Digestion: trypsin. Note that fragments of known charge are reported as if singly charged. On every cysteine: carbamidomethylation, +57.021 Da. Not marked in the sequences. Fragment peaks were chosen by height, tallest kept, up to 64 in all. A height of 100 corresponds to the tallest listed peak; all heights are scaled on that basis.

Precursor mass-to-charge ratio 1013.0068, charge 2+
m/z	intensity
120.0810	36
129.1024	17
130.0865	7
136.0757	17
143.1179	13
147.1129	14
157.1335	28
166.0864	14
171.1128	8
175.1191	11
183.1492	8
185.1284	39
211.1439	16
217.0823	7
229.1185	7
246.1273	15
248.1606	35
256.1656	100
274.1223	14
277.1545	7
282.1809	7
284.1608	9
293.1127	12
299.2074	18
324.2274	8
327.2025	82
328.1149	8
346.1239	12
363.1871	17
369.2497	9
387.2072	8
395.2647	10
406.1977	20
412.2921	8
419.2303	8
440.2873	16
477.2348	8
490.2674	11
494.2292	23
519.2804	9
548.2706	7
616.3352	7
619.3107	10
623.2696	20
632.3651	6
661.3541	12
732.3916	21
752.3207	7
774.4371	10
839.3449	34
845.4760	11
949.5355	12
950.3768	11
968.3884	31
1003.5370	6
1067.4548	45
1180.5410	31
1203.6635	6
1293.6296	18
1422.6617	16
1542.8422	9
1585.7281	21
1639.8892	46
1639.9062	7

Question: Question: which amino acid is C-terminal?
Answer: Lysine, written K.

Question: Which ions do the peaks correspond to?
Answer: 147.1129 y1 +K; 248.1606 y2 +T; 363.1871 y3 +D; 494.2292 y4 +M; 623.2696 y5 +E; 839.3449 y7 +SE; 968.3884 y8 +E; 1067.4548 y9 +V; 1180.5410 y10 +L; 1293.6296 y11 +L; 1422.6617 y12 +E; 1585.7281 y13 +Y; 185.1284 b2 +AI; 256.1656 b3 +A; 327.2025 b4 +A; 440.2873 b5 +L; 732.3916 b7 +YE; 845.4760 b8 +L; 129.1024 y1-H2O; 130.0865 y1-NH3; 950.3768 y8-H2O; 157.1335 a2; 299.2074 a4; 412.2921 a5; 217.0823 int. ES; 229.1185 int. VE; 277.1545 int. LY; 293.1127 int. YE; 328.1149 int. ESE-H2O; 346.1239 int. ESE; 369.2497 int. IAAL; 406.1977 int. LYE; 419.2303 int. AALY; 477.2348 int. ALYE; 519.2804 int. LYEL; 136.0757 immonium Y

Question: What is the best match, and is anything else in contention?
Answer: AIAALYELLVESEEMDTK [99%]